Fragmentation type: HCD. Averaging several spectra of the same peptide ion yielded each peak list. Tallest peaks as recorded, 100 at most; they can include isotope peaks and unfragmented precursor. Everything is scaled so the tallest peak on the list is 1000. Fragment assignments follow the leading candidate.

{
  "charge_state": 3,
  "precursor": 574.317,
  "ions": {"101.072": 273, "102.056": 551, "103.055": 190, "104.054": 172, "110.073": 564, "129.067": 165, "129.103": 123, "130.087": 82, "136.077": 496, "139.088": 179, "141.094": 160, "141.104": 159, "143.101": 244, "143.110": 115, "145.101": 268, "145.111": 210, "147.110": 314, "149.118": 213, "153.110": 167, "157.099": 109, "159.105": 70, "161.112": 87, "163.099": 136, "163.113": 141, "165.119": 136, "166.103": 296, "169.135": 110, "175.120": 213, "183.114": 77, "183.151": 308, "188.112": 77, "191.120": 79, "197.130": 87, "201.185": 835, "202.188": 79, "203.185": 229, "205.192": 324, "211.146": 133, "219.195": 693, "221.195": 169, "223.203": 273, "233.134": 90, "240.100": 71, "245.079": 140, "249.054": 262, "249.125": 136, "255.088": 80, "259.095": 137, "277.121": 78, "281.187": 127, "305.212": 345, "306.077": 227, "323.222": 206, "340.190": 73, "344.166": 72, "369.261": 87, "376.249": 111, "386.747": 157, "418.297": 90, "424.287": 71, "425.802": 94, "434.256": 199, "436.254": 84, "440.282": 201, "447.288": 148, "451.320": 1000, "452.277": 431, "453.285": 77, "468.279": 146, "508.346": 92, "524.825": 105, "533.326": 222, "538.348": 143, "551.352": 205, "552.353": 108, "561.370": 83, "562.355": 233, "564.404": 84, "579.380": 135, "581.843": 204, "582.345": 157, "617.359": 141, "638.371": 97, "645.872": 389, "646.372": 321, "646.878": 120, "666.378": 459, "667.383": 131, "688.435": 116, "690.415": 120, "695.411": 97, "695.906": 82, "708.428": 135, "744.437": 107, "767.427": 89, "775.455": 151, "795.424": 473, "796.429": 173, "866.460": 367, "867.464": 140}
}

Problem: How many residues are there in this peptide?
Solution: A total of 9 residues.

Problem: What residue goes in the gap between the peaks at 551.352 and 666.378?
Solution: That is a gap of 115.026, so it matches aspartate (D) (residue mass 115.027).

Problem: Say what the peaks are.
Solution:
451.32	y1
579.38	y2
708.43	y3
551.35	b2
666.38	b3
795.42	b4
866.46	b5
561.37	y2-H2O
562.36	y2-NH3
690.42	y3-H2O
424.29	a1
767.43	a4
101.07	imm Q
102.06	imm E
305.21	tag ion
552.35	b2 isotope
667.38	b3 isotope
796.43	b4 isotope
867.46	b5 isotope

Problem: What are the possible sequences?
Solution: [+304.2054]-FVDEAFEQK[+304.2054] (high, 99%)

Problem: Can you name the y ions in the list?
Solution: y1, y2 and y3.

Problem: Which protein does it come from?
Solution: Protein-L-isoaspartate O-methyltransferase (pcm, P0A7A5), residues 35 to 43.

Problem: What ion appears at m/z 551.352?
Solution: At m/z 551.352: b2, corresponding to the first 2 residues (FV), charge 1+.

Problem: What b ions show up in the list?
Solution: b2, b3, b4 and b5.